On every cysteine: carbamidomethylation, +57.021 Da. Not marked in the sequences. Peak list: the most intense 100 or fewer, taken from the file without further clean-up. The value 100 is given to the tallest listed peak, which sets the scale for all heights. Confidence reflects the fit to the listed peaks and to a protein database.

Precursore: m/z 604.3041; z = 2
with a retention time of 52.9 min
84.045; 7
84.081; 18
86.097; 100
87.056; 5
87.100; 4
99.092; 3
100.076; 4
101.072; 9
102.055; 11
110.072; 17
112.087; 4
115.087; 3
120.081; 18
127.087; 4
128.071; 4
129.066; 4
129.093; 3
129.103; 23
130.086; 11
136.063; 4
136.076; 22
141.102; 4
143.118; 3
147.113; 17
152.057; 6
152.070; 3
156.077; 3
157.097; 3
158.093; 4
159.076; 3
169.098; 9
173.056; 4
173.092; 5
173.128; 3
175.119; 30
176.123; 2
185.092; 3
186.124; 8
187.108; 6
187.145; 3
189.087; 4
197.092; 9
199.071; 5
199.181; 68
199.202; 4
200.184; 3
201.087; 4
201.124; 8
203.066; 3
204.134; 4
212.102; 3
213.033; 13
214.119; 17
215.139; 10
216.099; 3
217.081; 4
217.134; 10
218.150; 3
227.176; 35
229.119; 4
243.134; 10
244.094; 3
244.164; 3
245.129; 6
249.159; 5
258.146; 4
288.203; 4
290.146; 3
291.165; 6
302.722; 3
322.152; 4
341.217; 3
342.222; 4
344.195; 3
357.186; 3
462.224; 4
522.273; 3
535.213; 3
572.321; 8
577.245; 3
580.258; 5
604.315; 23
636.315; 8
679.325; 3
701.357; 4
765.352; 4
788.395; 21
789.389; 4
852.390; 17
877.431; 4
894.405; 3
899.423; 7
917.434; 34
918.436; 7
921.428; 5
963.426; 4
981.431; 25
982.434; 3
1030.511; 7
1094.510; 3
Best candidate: ILESENSLM[+15.9949]R, probability 0.99
Molecular formula: C49H86N14O19S; Monoisotopic mass: 1206.5914 Da; Precursor error: +1.8 ppm; Intensity explained: 47%; Cleavages seen: 8 of 9; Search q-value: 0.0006; Protein match: Translation initiation factor eIF2B subunit epsilon (eif-2bepsilon, Q18994); Protein positions: 500-509; Measured neutral mass: 1206.594 Da; Order taken from the database: S7-L8
Fragment ions: 84.045 is imm E-H2O | 86.097 is imm L/I | 87.056 is imm N | 87.100 is imm L/I iso1 | 102.055 is imm E | 112.087 is imm R-NH3 | 158.093 is y1-NH3 | 175.119 is y1 | 176.123 is y1 iso1 | 199.181 is a2 | 200.184 is a2 iso1 | 227.176 is b2 | 322.152 is y2 | 522.273 is y4 | 636.315 is y5 | 701.357 is y6-CH4SO | 765.352 is y6 | 788.395 is y7-CH4SO | 852.390 is y7 | 917.434 is y8-CH4SO | 918.436 is y8-CH4SO iso1 | 963.426 is y8-H2O | 981.431 is y8 | 982.434 is y8 iso1 | 1030.511 is y9-CH4SO | 1094.510 is y9

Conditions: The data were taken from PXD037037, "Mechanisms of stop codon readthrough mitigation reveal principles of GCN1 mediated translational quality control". Species listed for the study: Caenorhabditis elegans and Homo sapiens. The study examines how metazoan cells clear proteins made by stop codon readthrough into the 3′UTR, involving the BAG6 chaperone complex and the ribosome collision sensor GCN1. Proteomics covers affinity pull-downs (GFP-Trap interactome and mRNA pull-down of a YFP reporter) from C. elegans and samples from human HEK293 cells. Proteolytic enzyme: trypsin. The measurements used Q Exactive HF as the mass spectrometer and HCD for fragmentation.